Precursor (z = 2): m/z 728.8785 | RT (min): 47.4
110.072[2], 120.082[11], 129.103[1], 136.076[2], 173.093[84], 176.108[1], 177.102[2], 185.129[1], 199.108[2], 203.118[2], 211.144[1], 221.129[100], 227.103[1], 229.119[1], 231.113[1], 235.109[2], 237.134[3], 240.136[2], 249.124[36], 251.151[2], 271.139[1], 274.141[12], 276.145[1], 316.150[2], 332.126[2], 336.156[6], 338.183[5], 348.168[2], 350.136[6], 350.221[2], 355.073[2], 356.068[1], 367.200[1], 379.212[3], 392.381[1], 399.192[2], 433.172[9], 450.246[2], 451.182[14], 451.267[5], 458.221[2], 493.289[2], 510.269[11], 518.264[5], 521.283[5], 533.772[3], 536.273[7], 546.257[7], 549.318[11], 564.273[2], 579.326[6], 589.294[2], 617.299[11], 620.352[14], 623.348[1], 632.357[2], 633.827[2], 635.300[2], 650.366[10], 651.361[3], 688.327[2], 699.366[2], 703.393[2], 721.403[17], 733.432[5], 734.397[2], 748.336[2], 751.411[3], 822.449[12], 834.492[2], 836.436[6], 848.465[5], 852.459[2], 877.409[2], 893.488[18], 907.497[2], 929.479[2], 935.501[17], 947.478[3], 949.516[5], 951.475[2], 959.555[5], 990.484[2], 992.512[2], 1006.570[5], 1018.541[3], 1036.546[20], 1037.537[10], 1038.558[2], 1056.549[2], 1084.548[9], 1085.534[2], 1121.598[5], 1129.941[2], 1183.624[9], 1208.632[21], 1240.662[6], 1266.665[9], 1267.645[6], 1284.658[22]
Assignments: 173.093 y2, 274.141 y3, 510.269 y5, 623.348 y6, 751.411 y7, 822.449 y8, 893.488 y9, 1006.570 y10, 1121.598 y11, 1208.632 y12, 249.124 b2, 336.156 b3, 451.182 b4, 564.273 b5, 635.300 b6, 947.478 b9, 1084.548 b10, 1183.624 b11, 1284.658 b12, 367.200 y7-H2O++, 231.113 b2-H2O, 433.172 b4-H2O, 546.257 b5-H2O, 617.299 b6-H2O, 688.327 b7-H2O, 929.479 b9-H2O, 533.772 b10-H2O++, 1266.665 b12-H2O, 1267.645 b12-NH3, 633.827 b12-H2O++, 221.129 a2, 536.273 a5, 1056.549 a10, 185.129 internal LA, 199.108 internal TP, 229.119 internal DL, 235.109 internal FS, 237.134 internal HV, 251.151 internal LH, 271.139 internal AAQ, 316.150 internal SDL, 332.126 internal FSD-H2O, 338.183 internal HVT, 350.136 internal FSD, 350.221 internal LHV, 379.212 internal QLH, 450.246 internal AQLH, 451.267 internal LHVT, 110.072 immonium H, 120.082 immonium F
Call: TFSDLAAQLHVTPG
Est. probability: 0.99
Calculated mass: 1455.7358 Da; Precursor error: +4.6 ppm; Matched intensity: 70%; Bond coverage: 11 of 13; Protein's organism: Homo sapiens; Precursor neutral mass: 1455.742 Da

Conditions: Source species: Homo sapiens. Method used for fragmentation: HCD.